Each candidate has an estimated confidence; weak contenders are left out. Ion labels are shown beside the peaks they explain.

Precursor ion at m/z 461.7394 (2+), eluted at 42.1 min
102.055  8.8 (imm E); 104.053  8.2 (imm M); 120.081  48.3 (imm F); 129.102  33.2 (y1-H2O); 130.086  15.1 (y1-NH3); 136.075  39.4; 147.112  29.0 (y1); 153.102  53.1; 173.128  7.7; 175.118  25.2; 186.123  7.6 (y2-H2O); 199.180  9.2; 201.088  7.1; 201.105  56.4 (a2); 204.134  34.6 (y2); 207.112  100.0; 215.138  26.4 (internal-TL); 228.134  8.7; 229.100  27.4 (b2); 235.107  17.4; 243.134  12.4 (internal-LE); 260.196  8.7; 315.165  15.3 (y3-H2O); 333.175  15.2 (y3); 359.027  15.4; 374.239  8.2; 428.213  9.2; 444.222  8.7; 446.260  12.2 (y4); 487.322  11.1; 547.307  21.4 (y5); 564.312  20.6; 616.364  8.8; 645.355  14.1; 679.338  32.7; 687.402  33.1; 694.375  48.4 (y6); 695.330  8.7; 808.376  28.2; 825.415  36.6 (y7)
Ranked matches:
1. PMFTLEGK | 0.99
Mods: none
Precursor mass error: +1.4 ppm
Share of listed intensity explained: 49%
Backbone bonds with an ion: 7 of 7
Neutral mass: 921.464 Da

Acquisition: The biological material was derived from Actinia fragacea. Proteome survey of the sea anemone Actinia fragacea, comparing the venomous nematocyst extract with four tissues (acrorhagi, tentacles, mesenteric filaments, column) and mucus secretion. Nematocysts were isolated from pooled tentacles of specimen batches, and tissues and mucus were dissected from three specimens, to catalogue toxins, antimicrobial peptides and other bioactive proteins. Sample conditions: material: nematocysts; extract: SDT buffer protein extract, trypsin digest. Proteins were digested with trypsin. Instrument used: Q Exactive HF.